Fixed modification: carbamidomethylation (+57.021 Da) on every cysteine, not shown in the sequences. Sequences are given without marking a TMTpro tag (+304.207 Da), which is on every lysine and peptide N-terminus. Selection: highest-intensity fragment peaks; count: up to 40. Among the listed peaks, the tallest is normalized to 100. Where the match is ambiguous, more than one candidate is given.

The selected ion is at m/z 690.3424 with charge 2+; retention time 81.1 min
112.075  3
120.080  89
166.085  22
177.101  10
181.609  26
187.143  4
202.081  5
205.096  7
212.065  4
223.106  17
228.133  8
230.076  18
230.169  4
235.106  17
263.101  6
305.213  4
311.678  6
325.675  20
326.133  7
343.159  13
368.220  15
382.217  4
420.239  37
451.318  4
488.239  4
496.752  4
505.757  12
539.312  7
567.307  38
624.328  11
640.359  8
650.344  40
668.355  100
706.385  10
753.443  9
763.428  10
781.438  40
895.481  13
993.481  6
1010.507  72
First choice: DFTLNDFGF 0.99
Backbone bonds with an ion: 8 of 8; Protein match: Hydroxymethylglutaryl-CoA synthase, cytoplasmic (HMGCS1, Q01581); Measured neutral mass: 1378.670 Da; Termini: one end was not made by the enzyme; Order taken from the database: none
Fragment assignments: 120.080 (imm. F), 166.085 (y1), 202.081 (int. ND-CO), 205.096 (y2-H2O), 223.106 (y2), 228.133 (int. LN), 230.076 (int. ND), 235.106 (int. DF-CO), 263.101 (int. DF), 305.213 (intact tag), 343.159 (int. LND), 420.239 (b1), 539.312 (a2), 567.307 (b2), 640.359 (a3), 650.344 (b3-H2O), 668.355 (b3), 753.443 (a4), 763.428 (b4-H2O), 781.438 (b4), 895.481 (b5), 993.481 (b6-NH3), 1010.507 (b6)

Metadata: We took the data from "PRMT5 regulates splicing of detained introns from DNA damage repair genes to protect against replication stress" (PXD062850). The sample was taken from Homo sapiens. Urea lysis, reduction and alkylation, chloroform-methanol precipitation, LysC/trypsin digestion, TMT labelling, basic pH reversed-phase fractionation (96 concatenated to 24, 12 analysed), LC-MS/MS on Orbitrap Eclipse. Recorded for this sample: material: Merkel cell carcinoma cells. Protease: trypsin. The mass spectrometer used was Orbitrap Eclipse, with HCD as the fragmentation method.